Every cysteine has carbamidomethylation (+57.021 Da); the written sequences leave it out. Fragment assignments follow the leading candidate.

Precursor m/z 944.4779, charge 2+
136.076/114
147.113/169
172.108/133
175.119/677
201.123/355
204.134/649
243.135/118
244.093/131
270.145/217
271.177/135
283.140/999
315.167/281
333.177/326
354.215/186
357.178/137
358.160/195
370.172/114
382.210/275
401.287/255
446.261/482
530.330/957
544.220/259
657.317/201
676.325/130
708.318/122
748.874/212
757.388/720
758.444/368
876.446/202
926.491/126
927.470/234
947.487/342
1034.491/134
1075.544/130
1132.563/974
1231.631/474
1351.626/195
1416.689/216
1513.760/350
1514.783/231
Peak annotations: 147.11 y1 +K | 204.13 y2 +G | 333.18 y3 +E | 446.26 y4 +L | 876.45 y8 | 947.49 y9 +A | 1075.54 y10 +Q | 1132.56 y11 +G | 1231.63 y12 +V | 1513.76 y15 +PGQ | 757.39 y15^2 | 201.12 b2 +IS | 657.32 b7 | 315.17 y3-H2O | 748.87 y15-NH3^2 | 270.15 b3-H2O | 357.18 b4-H2O | 243.14 internal-LE | 283.14 internal-PGQ | 370.17 internal-SPGQ | 382.21 internal-PGQV | 136.08 imm Y
Ranking:
- ISSSPGQVGQAN[-17.0265]GYILEGK	moderate

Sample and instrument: Organisms in this study: Caenorhabditis elegans and Homo sapiens. Protein cleavage by trypsin. Note that the data were acquired on Q Exactive HF with HCD fragmentation.